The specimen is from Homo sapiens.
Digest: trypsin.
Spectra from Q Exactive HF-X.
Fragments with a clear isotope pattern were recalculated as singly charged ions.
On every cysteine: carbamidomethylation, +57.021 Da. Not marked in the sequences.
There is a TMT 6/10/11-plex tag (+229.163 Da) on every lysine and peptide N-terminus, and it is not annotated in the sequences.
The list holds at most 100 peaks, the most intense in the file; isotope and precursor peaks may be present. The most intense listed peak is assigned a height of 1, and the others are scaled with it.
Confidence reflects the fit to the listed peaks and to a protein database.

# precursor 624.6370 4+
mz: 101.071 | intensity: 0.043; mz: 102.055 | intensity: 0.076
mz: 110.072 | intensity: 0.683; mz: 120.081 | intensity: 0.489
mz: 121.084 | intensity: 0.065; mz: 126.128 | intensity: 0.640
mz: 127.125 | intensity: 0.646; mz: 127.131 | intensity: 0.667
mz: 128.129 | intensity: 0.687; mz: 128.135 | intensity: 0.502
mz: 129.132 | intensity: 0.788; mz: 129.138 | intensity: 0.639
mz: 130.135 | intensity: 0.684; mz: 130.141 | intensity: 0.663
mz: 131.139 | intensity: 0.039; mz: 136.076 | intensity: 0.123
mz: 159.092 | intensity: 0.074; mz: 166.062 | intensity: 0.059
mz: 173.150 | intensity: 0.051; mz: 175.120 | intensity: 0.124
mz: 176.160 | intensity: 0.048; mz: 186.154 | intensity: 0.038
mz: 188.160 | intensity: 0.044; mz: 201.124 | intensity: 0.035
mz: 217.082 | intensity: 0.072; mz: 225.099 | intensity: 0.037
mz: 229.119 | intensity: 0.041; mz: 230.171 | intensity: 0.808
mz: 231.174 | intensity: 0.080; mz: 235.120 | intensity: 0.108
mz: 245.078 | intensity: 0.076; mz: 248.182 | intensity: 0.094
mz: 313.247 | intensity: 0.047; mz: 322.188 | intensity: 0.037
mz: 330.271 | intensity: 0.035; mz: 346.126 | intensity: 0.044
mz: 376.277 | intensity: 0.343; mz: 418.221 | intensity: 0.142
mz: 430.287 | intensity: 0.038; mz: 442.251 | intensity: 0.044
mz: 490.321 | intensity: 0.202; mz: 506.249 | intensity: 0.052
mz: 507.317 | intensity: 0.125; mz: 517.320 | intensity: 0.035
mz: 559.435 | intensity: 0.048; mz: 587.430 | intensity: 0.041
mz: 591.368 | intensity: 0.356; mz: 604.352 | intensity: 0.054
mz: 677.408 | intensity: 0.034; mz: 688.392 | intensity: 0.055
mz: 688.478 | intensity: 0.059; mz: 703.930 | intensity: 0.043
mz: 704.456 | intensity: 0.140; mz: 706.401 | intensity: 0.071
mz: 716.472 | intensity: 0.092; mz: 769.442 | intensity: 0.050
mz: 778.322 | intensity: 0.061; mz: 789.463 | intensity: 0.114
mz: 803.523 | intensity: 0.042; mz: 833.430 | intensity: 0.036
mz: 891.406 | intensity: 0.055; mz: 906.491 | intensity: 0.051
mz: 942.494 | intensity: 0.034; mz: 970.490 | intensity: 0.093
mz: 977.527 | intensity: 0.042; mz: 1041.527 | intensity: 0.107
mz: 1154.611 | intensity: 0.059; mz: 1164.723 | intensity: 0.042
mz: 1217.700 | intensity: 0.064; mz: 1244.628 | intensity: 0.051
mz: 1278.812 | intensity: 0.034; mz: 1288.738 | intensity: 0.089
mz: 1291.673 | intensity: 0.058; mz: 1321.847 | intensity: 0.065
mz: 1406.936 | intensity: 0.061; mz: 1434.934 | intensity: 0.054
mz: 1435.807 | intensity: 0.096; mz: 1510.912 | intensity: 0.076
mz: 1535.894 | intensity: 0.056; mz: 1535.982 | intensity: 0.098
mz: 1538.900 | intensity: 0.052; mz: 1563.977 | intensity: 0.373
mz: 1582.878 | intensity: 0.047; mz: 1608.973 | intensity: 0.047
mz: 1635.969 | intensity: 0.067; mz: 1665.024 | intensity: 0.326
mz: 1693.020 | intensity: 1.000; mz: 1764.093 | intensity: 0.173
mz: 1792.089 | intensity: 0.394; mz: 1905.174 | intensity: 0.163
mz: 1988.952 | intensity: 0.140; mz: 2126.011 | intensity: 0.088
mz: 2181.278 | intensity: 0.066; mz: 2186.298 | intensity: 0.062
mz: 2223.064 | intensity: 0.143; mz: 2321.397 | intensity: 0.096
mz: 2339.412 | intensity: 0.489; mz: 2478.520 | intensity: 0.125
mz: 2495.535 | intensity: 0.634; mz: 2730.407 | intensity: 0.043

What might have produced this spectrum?
KEFTKLEEVLTNK
Reliability: high

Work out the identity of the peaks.
376.277 y1; 490.321 y2; 591.368 y3; 704.456 y4; 803.523 y5; 587.430 b1; 716.472 b2; 1321.847 b5; 1434.934 b6; 1563.977 b7; 1693.020 b8; 1792.089 b9; 1905.174 b10; 559.435 a1; 688.478 a2; 1406.936 a6; 1535.982 a7; 1665.024 a8; 1764.093 a9; 2495.535 p; 102.055 imm. E; 120.081 imm. F; 230.171 whole tag; 126.128 reporter ion; 127.125 reporter ion; 127.131 reporter ion; 128.129 reporter ion; 128.135 reporter ion; 129.132 reporter ion; 129.138 reporter ion; 130.135 reporter ion; 130.141 reporter ion; 131.139 reporter ion; 121.084 imm. F isotope; 231.174 whole tag isotope

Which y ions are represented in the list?
y1, y2, y3, y4 and y5.

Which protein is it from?
Glutathione S-transferase omega-1 (GSTO1, P78417), residues 148 to 160.